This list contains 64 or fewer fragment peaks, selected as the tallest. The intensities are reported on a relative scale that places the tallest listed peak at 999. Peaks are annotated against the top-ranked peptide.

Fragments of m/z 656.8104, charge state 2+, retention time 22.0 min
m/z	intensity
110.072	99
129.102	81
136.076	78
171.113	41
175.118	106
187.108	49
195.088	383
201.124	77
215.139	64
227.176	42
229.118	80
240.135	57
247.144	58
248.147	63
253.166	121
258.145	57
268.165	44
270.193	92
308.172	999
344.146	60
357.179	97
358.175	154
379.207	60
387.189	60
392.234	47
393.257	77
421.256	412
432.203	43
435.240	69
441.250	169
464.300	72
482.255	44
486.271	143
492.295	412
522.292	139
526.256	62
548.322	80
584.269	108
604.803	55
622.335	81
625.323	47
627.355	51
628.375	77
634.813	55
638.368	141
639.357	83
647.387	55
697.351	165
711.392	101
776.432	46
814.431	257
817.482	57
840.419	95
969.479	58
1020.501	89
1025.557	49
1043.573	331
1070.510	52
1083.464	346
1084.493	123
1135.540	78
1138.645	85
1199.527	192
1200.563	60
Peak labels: 136.076: Imm-Y, 175.118: y1, 201.124: a2, 229.118: b2, 344.146: b3, 435.240: y3, 548.322: y4, 647.387: y5-CH4SO, 711.392: y5, 776.432: y6-CH4SO, 840.419: y6, 969.479: y7, 1020.501: y8-CH4SO, 1084.493: y8, 1199.527: y9
Sequences that fit: {"IDDEEYLIM[Oxidation]R": "90%"}
Modifications: oxidation on M9
Theoretical neutral mass: 1311.6017 Da
Mass error: +3.5 ppm
Share of listed intensity explained: 17%
Backbone bonds with an ion: 8 of 9
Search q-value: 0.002
Neutral mass: 1311.606 Da
Order not fixed by the main ion series: I8-M9

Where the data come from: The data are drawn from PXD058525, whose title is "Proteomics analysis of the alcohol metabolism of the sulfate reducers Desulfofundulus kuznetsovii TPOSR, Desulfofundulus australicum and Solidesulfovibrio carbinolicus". Proteins were cut into peptides with trypsin. Instrument used: Orbitrap Exploris 480. Fragmentation used: HCD.